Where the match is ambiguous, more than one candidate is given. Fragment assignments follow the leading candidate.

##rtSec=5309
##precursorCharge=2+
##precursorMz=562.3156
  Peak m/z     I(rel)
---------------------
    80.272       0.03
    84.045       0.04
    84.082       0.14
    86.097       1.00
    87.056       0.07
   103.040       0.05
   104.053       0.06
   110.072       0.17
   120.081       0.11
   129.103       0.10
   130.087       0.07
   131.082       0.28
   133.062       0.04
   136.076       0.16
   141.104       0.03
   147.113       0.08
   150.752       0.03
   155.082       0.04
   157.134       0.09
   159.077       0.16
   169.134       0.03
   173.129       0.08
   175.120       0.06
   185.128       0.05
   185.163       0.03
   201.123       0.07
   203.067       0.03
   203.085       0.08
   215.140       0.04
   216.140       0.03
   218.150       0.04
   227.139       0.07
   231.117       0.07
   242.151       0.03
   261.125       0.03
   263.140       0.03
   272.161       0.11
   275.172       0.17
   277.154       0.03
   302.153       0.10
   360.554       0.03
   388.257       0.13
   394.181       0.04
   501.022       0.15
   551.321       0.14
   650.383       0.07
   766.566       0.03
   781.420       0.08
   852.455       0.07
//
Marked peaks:
| m/z | ion |
|---|---|
| 147.113 | y1 |
| 218.150 | y2 |
| 275.172 | y3 |
| 388.257 | y4 |
| 551.321 | y5 |
| 650.383 | y6 |
| 781.420 | y7 |
| 852.455 | y8 |
| 159.077 | b2 |
| 272.161 | b3 |
| 129.103 | y1-18 |
| 130.087 | y1-17 |
| 201.123 | y2-17 |
| 131.082 | a2 |
| 157.134 | internal AL-28 |
| 185.128 | internal AL |
| 203.085 | internal AM |
| 231.117 | internal MV |
| 242.151 | internal LGA |
| 263.140 | internal VY |
| 277.154 | internal YL |
| 302.153 | internal AMV |
| 394.181 | internal MVY |
| 84.082 | immonium K-17 |
| 86.097 | immonium L/I |
| 104.053 | immonium M |
| 136.076 | immonium Y |
Potential peptides:
- SALAMVYLGAK: 99%
Molecular formula: C51H86N12O14S
Error: +5.3 ppm
Explained intensity: 74%
Bond coverage: 9 of 10
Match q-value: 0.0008
Neutral mass: 1122.617 Da
Peptide ends: one end was not made by the enzyme

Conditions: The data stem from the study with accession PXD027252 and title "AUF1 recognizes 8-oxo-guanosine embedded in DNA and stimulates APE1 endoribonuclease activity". Organism of origin: Homo sapiens. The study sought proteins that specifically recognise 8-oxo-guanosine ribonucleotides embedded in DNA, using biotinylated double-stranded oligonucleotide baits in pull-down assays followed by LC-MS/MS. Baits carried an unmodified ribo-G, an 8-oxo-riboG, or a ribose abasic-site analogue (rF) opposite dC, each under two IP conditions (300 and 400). The protease used was trypsin. Tandem mass spectra were obtained on Q Exactive by means of HCD fragmentation.